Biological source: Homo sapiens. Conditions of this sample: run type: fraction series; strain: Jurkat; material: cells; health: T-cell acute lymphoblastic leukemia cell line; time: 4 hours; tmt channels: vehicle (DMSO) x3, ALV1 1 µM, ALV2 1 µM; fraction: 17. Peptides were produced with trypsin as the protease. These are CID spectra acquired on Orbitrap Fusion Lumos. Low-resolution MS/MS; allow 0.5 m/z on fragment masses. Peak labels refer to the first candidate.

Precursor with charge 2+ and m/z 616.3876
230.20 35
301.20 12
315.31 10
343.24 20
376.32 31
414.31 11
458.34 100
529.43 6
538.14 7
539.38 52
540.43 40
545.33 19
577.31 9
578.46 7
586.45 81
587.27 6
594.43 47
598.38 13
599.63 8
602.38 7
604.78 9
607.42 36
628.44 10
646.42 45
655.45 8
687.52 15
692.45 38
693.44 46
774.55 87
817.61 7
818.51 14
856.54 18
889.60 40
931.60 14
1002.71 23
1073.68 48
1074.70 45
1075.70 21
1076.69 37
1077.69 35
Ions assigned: 376.32 = y1 | 586.45 = y3 | 687.52 = y4 | 774.55 = y5 | 889.60 = y6 | 343.24 = b1 | 458.34 = b2 | 545.33 = b3 | 646.42 = b4 | 856.54 = b6 | 628.44 = b4-H2O | 315.31 = a1 | 607.42 = p-H2O++ | 587.27 = y3 13C
Peptide: [TMT6plex]-LDSTPLK[TMT6plex] (prob. 0.99)
Precursor error: +1.4 ppm
Explained intensity: 47%
Cleavages seen: 5 of 6
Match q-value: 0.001
Organism: Homo sapiens
Precursor neutral mass: 1230.761 Da